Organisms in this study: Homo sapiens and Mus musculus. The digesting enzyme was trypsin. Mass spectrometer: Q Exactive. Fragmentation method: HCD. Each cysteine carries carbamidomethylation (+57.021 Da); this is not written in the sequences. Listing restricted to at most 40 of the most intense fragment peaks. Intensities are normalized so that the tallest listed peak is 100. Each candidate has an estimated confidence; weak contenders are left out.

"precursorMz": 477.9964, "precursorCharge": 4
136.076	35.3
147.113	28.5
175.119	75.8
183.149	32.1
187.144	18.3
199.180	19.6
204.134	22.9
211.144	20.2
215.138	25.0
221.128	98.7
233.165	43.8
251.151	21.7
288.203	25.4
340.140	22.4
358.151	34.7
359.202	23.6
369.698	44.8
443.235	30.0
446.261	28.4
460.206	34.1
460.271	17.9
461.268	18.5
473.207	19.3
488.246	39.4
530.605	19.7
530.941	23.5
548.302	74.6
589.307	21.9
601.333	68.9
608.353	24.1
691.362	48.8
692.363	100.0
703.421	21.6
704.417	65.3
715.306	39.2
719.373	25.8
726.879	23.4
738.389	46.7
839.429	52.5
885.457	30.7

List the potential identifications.
VGYHLEDPLFHLESPR
Estimated probability: 0.99

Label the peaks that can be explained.
175.119 y1; 548.302 y9++; 601.333 y5; 738.389 y6; 369.698 y6++; 488.246 y4; 136.076 imm Y; 358.151 internal-GYH; 885.457 y7; 443.235 y7++; 608.353 internal-PLFHL; 359.202 y3; 530.941 y13+++ iso1; 726.879 y12++; 530.605 y13+++

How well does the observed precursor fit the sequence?
A theoretical m/z of 477.9955 puts the error at +1.8 ppm.

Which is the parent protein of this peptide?
Semaphorin-3E (SEMA3E, O15041, Homo sapiens), residues 147 to 162.

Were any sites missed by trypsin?
No site was missed.

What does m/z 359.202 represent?
The ion y3 accounts for m/z 359.202: the last 3 residues (SPR), charge 1+.